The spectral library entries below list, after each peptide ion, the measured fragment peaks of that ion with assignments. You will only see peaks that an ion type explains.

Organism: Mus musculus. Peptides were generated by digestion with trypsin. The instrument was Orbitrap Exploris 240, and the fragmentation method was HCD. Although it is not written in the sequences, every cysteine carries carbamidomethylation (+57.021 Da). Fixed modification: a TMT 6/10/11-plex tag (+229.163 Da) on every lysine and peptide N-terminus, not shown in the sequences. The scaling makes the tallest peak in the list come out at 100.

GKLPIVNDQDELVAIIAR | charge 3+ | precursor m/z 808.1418
picco 158.090 int. 8 "y1-NH3"
picco 175.116 int. 48 "y1"
picco 229.126 int. 10 "y2-NH3"
picco 230.166 int. 40 "tag ion"
picco 246.152 int. 13 "y2"
picco 284.192 int. 10 "internal LVA"
picco 322.723 int. 23 "b2²⁺"
picco 359.235 int. 13 "y3"
picco 379.264 int. 82 "b3²⁺"
picco 427.790 int. 20 "b4²⁺"
picco 472.317 int. 9 "y4"
picco 484.331 int. 100 "b5²⁺"
picco 533.865 int. 42 "b6²⁺"
picco 543.352 int. 39 "y5"
picco 590.886 int. 27 "b7²⁺"
picco 616.445 int. 7 "a2"
picco 642.419 int. 37 "y6"
picco 644.439 int. 27 "b2"
picco 648.398 int. 74 "b8²⁺"
picco 712.426 int. 13 "b9²⁺"
picco 729.526 int. 13 "a3"
picco 755.500 int. 35 "y7"
picco 757.520 int. 29 "b3"
picco 761.427 int. 9 "b10-NH3²⁺"
picco 769.938 int. 45 "b10²⁺"
picco 802.464 int. 12 "precursor-NH3³⁺"
picco 825.946 int. 11 "b11-NH3²⁺"
picco 834.458 int. 54 "b11²⁺"
picco 866.531 int. 10 "y8-H2O"
picco 884.541 int. 58 "y8"
picco 890.998 int. 26 "b12²⁺"
picco 939.659 int. 12 "a5"
picco 967.654 int. 17 "b5"
picco 999.565 int. 37 "y9"
picco 1066.720 int. 11 "b6"
picco 1109.613 int. 7 "y10-H2O"
picco 1110.598 int. 27 "y10-NH3"
picco 1127.622 int. 45 "y10"
picco 1242.646 int. 24 "y11"
picco 1339.666 int. 11 "y12-NH3"
picco 1356.688 int. 45 "y12"
picco 1455.756 int. 26 "y13"
picco 1665.887 int. 26 "y15"
Assignment confidence: very high